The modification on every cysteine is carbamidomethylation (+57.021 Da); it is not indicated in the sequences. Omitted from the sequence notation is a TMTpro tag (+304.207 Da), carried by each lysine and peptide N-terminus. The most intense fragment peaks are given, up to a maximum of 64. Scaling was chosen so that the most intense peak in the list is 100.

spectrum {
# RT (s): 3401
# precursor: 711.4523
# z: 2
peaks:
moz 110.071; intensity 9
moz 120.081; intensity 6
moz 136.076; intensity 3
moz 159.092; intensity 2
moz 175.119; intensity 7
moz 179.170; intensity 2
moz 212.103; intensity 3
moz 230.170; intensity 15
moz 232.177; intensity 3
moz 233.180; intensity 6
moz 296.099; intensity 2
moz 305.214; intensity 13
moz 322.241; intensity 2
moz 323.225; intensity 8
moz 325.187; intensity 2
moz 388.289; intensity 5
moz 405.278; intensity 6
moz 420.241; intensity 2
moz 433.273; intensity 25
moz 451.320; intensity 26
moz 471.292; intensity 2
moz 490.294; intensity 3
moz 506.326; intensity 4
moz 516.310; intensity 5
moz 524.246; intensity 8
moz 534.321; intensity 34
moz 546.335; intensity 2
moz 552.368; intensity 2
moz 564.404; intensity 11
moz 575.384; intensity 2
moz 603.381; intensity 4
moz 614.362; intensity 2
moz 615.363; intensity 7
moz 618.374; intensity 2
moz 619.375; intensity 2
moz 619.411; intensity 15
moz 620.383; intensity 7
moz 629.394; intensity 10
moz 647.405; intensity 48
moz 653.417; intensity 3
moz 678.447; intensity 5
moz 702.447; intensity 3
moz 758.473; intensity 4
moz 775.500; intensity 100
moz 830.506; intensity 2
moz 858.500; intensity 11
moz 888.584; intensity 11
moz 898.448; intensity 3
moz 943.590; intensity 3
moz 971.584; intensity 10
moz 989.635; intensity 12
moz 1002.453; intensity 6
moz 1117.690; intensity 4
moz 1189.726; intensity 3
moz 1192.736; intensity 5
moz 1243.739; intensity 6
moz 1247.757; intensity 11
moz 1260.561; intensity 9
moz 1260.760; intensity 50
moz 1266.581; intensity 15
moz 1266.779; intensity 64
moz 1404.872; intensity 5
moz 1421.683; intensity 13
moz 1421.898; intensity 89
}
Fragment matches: 212.103: internal-PN, 305.214: cleaved tag, 325.187: internal-LPN, 405.278: a1, 433.273: b1, 451.320: y1, 506.326: a2, 516.310: b2-H2O, 534.321: b2, 564.404: y2, 619.411: a3, 629.394: b3-H2O, 647.405: b3, 678.447: y3, 702.447: precursor-H2O++, 758.473: y4-NH3, 775.500: y4, 830.506: a5, 858.500: b5, 888.584: y5, 943.590: a6, 971.584: b6, 989.635: y6, 1421.898: precursor
Leading candidate: QTLPNLK, 99%
Mods: only the fixed ones
Chemical formula: C52[13C]14H114N12[15N]4O17
Calculated mass: 1420.8899 Da
Cleavages seen: 6 of 6
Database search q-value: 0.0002
Measured neutral mass: 1420.890 Da
Residues the ladder does not order: none

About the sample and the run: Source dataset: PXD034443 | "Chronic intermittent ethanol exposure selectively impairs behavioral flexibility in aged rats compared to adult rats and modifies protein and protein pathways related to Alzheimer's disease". The origin of the sample is Rattus norvegicus. The sample: material: hippocampus; time: young adult (8 weeks old at start); tmt mix: ethanol gavage and water gavage rats; fraction: 13. Digestion was done with trypsin. The measurements were made on Q Exactive HF.